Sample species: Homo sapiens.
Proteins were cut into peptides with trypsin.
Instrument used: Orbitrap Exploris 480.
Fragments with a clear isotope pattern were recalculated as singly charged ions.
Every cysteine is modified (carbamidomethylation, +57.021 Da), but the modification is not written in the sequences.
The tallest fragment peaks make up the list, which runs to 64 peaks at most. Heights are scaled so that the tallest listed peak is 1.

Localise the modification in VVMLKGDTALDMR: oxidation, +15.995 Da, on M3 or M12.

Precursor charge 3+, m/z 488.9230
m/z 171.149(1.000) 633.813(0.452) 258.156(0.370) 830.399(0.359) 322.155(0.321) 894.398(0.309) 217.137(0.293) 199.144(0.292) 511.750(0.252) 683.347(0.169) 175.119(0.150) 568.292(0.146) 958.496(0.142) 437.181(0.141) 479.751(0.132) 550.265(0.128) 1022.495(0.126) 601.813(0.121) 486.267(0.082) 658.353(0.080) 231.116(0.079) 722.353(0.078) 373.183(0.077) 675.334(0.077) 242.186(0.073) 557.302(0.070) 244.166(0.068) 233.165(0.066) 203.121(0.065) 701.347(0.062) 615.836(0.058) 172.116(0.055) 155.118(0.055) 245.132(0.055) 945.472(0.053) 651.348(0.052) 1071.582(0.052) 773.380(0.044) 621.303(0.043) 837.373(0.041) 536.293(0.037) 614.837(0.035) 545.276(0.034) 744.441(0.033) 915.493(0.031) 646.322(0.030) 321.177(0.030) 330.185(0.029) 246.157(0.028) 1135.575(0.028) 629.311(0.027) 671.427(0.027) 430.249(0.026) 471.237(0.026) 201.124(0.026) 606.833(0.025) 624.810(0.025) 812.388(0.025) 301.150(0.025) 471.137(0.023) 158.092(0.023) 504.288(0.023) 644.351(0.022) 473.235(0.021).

Assigned site M12: VVMLKGDTALDM[+15.9949]R. Looking at y2 at 322.155, y9²⁺ at 511.750 and y8 at 894.398, the match is with M12, not with M3.

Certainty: near certain
Ions assigned:
ion	m/z
y1-NH3	158.092
a2	171.149
y1	175.119
b2	199.144
int(VM-CO)	203.121
int(ML-CO)	217.137
int(VM)	231.116
int(LK)	242.186
int(ML)	245.132
y2-CH4SO	258.156
int(KGD)	301.150
y2	322.155
b3	330.185
y3-CH4SO	373.183
int(MLKG)	430.249
y3	437.181
y9-CH4SO²⁺	479.751
y4-CH4SO	486.267
y9²⁺	511.750
y10-CH4SO²⁺	536.293
y4	550.265
y5-CH4SO	557.302
y10²⁺	568.292
y11-CH4SO²⁺	601.813
y5	621.303
y11-H2O²⁺	624.810
y11²⁺	633.813
y12-CH4SO²⁺	651.348
y6-CH4SO	658.353
y12²⁺	683.347
y6	722.353
y7-CH4SO	773.380
y8-CH4SO	830.399
y7	837.373
y8	894.398
b9	915.493
y9-CH4SO	958.496
y9	1022.495
y10-CH4SO	1071.582
y10	1135.575